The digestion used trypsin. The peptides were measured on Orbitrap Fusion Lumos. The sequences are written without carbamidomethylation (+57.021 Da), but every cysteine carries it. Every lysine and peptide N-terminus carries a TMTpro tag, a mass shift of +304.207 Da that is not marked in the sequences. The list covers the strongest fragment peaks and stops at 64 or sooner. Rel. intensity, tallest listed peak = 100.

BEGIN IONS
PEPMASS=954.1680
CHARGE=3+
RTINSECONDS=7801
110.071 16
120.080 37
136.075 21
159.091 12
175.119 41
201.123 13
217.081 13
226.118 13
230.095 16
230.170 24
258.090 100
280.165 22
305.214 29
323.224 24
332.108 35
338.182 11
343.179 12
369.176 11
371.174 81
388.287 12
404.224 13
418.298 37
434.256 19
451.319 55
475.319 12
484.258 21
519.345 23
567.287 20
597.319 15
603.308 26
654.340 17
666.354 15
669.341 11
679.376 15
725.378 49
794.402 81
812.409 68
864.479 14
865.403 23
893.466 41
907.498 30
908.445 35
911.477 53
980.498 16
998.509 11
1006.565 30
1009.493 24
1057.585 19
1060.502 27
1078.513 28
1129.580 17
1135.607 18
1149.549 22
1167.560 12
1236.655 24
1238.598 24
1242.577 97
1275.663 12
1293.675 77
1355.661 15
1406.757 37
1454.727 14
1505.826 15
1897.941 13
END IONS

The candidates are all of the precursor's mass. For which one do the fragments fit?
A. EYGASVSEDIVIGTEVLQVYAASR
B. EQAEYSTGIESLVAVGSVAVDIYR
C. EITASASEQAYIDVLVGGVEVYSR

Which one? A, EYGASVSEDIVIGTEVLQVYAASR. The counts of b and y ions that match are 21 for A, 3 for B and 2 for C.

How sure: 99%
Peak assignments:
136.075 → imm. Y
175.119 → y1
217.081 → int. SE
305.214 → cleaved tag
332.108 → int. SED
404.224 → y4
434.256 → b1
567.287 → y5
597.319 → b2
654.340 → b3
666.354 → y6
725.378 → b4
812.409 → b5
893.466 → b6-18
907.498 → y8
911.477 → b6
980.498 → b7-18
998.509 → b7
1006.565 → y9
1135.607 → y10
1236.655 → y11
1242.577 → b9
1275.663 → y12-18
1293.675 → y12
1355.661 → b10
1406.757 → y13
1454.727 → b11
1505.826 → y14